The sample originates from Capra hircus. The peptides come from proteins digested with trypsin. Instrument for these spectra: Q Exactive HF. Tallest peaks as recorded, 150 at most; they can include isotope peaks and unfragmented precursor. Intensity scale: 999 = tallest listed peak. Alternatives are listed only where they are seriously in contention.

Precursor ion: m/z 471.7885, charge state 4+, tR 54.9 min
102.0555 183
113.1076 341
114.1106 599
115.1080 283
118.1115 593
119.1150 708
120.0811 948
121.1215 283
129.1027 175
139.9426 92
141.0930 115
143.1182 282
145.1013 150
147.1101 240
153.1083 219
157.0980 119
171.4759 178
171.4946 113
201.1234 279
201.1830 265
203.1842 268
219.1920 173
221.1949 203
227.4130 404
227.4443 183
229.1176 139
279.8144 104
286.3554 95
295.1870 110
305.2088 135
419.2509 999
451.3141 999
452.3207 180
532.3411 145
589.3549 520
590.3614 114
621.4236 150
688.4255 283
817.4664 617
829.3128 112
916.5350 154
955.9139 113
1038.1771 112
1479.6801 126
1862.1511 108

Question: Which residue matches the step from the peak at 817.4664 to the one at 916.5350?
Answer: For a gap of 99.0686, the match is valine (V), with residue mass 99.0684.

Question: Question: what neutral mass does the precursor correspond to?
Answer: By the relation M = (m/z − 1.00728) × 4, M is 1883.125 Da.

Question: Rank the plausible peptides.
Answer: (+304.21)-NIGVEVFSLGIK(+304.21)
Confidence: near certain

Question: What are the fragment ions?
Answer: 102.06 [immonium E]; 113.11 [tag reporter]; 114.11 [tag reporter]; 115.11 [tag reporter]; 118.11 [tag reporter]; 119.12 [tag reporter]; 121.12 [tag reporter]; 129.10 [internal-GV-CO]; 157.10 [internal-GV]; 201.12 [internal-SL]; 229.12 [internal-VE]; 305.21 [whole tag]; 419.25 [b1]; 451.31 [y1]; 452.32 [y1 13C]; 532.34 [b2]; 589.35 [b3]; 590.36 [b3 13C]; 621.42 [y3]; 688.43 [b4]; 817.47 [b5]; 916.54 [b6]

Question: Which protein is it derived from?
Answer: Collagen type XII alpha 1 chain (COL12A1, A0A452F8J7), residues 263 to 274.

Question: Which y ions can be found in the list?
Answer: y1 and y3.

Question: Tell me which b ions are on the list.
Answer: b1, b2, b3, b4, b5 and b6.

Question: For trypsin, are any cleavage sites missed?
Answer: No missed sites.